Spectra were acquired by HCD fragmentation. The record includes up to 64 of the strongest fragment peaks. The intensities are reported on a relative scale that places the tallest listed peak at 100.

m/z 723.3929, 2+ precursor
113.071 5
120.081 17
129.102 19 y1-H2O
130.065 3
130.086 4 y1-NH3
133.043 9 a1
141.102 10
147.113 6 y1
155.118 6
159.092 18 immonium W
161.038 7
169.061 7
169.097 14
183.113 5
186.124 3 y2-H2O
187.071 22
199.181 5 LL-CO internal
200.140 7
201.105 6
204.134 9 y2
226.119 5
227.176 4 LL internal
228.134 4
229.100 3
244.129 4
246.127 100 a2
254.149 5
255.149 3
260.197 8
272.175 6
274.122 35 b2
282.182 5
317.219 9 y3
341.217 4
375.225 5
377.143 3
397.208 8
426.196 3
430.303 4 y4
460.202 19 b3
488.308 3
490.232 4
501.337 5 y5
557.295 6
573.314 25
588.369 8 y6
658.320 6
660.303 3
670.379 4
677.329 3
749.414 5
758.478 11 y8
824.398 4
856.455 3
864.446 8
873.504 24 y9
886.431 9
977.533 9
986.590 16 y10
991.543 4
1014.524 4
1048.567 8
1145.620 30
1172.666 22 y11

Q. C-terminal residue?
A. K, lysine.

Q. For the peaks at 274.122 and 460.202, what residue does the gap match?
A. Subtraction gives 186.080, which matches the residue mass of tryptophan (W) (186.079).

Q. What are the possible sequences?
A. C(+57.02)IWIDGLSALLGK
P(correct): 99%

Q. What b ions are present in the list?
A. b2 and b3.